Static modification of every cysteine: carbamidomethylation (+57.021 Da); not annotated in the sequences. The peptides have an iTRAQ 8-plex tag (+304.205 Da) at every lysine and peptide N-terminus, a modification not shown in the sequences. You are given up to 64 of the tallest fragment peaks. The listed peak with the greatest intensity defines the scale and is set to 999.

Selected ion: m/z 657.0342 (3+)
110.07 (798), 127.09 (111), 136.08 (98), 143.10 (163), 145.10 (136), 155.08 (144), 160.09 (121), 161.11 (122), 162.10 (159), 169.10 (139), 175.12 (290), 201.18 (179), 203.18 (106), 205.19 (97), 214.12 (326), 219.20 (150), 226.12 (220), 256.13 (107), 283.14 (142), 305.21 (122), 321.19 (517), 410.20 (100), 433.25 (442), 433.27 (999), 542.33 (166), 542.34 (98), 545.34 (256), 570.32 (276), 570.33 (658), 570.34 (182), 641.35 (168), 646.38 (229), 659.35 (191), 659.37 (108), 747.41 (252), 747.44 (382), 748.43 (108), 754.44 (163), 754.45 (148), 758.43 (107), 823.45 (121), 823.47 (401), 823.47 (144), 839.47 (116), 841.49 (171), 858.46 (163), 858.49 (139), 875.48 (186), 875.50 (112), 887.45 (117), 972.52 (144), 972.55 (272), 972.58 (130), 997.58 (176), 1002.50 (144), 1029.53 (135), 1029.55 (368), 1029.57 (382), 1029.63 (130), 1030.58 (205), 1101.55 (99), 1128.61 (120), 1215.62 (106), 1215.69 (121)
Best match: QHALSVGPQTTALSVR
Estimated probability: 90%
Formula: C78[13C]7H145N26[15N]O26 | Precursor error: -12.8 ppm | Cleavages seen: 12 of 15 | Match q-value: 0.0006 | Organism: Felis catus | Neutral mass: 1968.081 Da
Annotated peaks: 110.07 imm. H; 127.09 int. GP-CO; 155.08 int. GP; 175.12 y1+; 226.12 int. PQ; 283.14 int. GPQ; 305.21 whole tag; 321.19 b3++; 433.27 b1+; 542.34 a2+; 545.34 y5+; 570.33 b2+; 646.38 y6+; 747.44 y7+; 754.45 b4+; 823.47 b5-H2O+; 839.47 b14-H2O++; 841.49 b5+; 858.46 y8-NH3+; 875.50 y8+; 972.55 y9+; 997.58 b7+; 1029.57 y10+; 1215.69 y12+

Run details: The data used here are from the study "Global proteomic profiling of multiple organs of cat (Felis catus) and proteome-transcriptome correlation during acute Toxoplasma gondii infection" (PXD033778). Sample from Felis catus. Sample details: time: 7 days post-infection. Protease used: trypsin. Spectra were acquired on TripleTOF 5600.